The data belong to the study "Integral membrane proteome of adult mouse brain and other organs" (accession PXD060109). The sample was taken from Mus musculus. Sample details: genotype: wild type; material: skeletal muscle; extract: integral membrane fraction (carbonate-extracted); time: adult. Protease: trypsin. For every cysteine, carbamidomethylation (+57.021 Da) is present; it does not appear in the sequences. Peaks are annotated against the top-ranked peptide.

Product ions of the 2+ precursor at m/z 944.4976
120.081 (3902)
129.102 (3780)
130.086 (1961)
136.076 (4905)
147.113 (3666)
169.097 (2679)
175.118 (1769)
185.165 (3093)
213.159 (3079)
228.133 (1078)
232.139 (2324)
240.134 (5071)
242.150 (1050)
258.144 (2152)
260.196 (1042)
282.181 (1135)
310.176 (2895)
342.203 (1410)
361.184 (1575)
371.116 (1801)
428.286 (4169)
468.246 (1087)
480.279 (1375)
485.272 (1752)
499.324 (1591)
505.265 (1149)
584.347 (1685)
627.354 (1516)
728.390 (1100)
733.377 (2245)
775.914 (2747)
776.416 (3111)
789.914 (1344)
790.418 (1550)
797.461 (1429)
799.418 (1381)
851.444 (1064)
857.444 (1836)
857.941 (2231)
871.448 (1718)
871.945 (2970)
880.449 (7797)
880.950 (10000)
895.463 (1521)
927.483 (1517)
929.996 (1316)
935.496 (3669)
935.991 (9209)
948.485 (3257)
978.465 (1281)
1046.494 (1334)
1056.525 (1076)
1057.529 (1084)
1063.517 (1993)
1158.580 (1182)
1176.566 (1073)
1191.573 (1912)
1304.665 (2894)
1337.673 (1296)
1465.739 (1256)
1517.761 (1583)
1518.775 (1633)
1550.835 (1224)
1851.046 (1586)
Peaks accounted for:
147.113  y1
310.176  y2
480.279  y4
627.354  y5
797.461  y7
1063.517  y9
1191.573  y10
1304.665  y11
1517.761  y13
851.444  y15++
258.144  b3
485.272  b5
584.347  b6
978.465  b9
1465.739  b14
129.102  y1-H2O
130.086  y1-NH3
1046.494  y9-NH3
169.097  b2-H2O
240.134  b3-H2O
468.246  b5-NH3
935.496  parent-H2O++
935.991  parent-NH3++
185.165  internal-VL-CO
213.159  internal-VL
228.133  internal-LN
242.150  internal-LQ
120.081  imm F
136.076  imm Y
1518.775  y13 isotope
What it could be:
- VSALNVLQDLGLFGLYK and a calcium ion in place of two protons (+37.947 Da), position not fixed by the fragments, 0.90
Protein match: Electrogenic aspartate/glutamate antiporter SLC25A12, mitochondrial (Slc25a12, Q8BH59); Measured neutral mass: 1886.981 Da